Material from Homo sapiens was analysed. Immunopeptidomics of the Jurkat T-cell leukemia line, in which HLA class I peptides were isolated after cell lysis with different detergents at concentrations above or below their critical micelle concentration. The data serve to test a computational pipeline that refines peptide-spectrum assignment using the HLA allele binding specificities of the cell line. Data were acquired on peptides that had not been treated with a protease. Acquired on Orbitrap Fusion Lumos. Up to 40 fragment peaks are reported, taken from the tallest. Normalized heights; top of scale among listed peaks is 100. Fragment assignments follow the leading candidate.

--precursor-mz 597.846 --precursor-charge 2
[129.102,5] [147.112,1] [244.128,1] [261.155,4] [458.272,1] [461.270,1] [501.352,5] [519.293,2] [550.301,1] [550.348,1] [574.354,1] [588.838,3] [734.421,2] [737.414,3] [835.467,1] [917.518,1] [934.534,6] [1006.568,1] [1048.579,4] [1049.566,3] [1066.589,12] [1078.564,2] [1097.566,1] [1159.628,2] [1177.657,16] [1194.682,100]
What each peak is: y1 +K at 147.112 | y2 +N at 261.155 | y4 +TV at 461.270 | y5 +L at 574.354 | y6 +Y at 737.414 | y9 +SNK at 1066.589 | b4 at 458.272 | b6 +YL at 734.421 | b7 +T at 835.467 | b8 +V at 934.534 | b9 +N at 1048.579 | y1-H2O at 129.102 | y2-NH3 at 244.128 | y9-NH3 at 1049.566 | parent-H2O²⁺ at 588.838 | parent at 1194.682 | int. NKYL at 519.293
Top candidate: KSNKYLTVNK
ID confidence: 0.99
Mods: none | Chemical formula: C53H91N15O16 | Matched intensity: 83% | Bonds covered: 7 of 9 | Neutral mass: 1193.677 Da